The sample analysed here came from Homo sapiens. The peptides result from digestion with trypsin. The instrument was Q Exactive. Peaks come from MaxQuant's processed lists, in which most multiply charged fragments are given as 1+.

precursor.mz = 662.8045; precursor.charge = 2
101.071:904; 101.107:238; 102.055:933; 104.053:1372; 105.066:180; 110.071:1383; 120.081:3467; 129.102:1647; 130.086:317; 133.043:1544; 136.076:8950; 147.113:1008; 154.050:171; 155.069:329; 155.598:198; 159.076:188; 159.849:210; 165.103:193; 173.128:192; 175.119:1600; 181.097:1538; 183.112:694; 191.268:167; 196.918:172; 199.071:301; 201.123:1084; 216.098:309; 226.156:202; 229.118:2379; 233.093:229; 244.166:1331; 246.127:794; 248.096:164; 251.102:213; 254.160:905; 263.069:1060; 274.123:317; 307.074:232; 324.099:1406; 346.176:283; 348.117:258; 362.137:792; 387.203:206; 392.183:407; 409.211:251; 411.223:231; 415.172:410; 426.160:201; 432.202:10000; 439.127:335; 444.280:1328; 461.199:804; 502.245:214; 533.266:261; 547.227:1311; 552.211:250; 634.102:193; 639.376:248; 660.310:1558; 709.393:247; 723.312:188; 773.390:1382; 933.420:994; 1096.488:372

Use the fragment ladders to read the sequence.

The precursor at m/z 662.8045 with charge 2+ has a neutral mass of 1323.594 Da.

y ions: C-terminus first, starting mass water plus a proton (19.018):
y1 175.119: +156.101 = R
y3 432.202: +257.083 = a gap that could be C(+57.02) + P, or E + Q
y4 547.227: +115.025 = D
y5 660.310: +113.083 = L/I
y6 773.390: +113.080 = L/I
y7 933.420: +160.030 = C(+57.02)
y8 1096.488: +163.068 = Y
The gap from the last y ion to the whole peptide (MH+) is 228.11, which corresponds to a gap that could be D + L/I, or E + V

We read the b series from the N-terminus, starting from a proton (1.007):
b2 229.118: +228.111 = a gap that could be D + L/I, or E + V, or M + P
b3 392.183: +163.065 = Y
b4 552.211: +160.028 = C(+57.02)

These steps get as far as {228.111}YC(cam)LLD{257.083}R, leaving the gaps open. Any L could be I.

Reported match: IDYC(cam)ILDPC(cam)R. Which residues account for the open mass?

Gap 228.111 -> ID (228.111)
Gap 257.083 -> PC(cam) (257.083)
The peptide's calculated mass is 1323.595 Da.

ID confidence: confident, 99%
Ions assigned:
133.043 imm. C(cam)
136.076 imm. Y
175.119 y1
201.123 a2
229.118 b2
246.127 int C(cam)I-28
274.123 int C(cam)I
324.099 int YC(cam)
387.203 y6^2
392.183 b3
415.172 y3-17
432.202 y3
439.127 int DYC(cam)
547.227 y4
552.211 b4
660.310 y5
773.390 y6
933.420 y7
1096.488 y8